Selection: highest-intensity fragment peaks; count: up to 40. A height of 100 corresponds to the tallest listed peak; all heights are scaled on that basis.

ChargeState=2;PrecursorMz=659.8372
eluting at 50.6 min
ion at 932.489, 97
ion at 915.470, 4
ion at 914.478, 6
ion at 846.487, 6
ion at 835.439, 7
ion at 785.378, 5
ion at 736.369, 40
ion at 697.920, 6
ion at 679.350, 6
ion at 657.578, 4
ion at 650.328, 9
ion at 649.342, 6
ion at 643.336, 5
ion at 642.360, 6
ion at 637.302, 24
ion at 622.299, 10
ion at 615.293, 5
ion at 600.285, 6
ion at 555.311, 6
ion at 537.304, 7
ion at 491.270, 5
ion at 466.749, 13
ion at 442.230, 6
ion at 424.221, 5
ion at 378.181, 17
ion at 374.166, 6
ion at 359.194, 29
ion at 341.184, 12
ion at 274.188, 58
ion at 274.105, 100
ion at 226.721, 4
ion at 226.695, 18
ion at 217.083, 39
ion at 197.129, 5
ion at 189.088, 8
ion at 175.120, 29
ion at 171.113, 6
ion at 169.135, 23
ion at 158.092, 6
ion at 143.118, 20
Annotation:
y3+ +C[Carbamidomethyl]AK 378.181
y4+ +I 491.270
y6+ +GT 649.342
y7+ +S 736.369
y8+ +V 835.439
y9+ +P 932.489
y9++ 466.749
b2+ +TD 217.083
b3+ +G 274.105
y9-H2O+ 914.478
y9-NH3+ 915.470
a2+ 189.088
int(GI-CO) 143.118
int(PV-CO) 169.135
int(GI) 171.113
int(PV) 197.129
int(PVSG) 341.184
int(SGTI) 359.194
int(PVSGT) 442.230
ID: TDGIPVSGTIC[Carbamidomethyl]AK (prob. 0.99)
Elemental formula: C55H95N15O20S | Precursor error: -0.0 ppm | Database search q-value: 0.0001 | Observed mass: 1317.660 Da

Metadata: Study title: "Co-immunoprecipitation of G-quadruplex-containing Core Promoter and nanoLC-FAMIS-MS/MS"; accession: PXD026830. The sample was prepared from Homo sapiens. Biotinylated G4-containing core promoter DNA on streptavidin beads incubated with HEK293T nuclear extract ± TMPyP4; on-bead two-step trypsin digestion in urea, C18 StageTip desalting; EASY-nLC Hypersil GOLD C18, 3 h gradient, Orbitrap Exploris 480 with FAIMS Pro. The digestion used trypsin. Data were collected with HCD fragmentation on Orbitrap Exploris 480.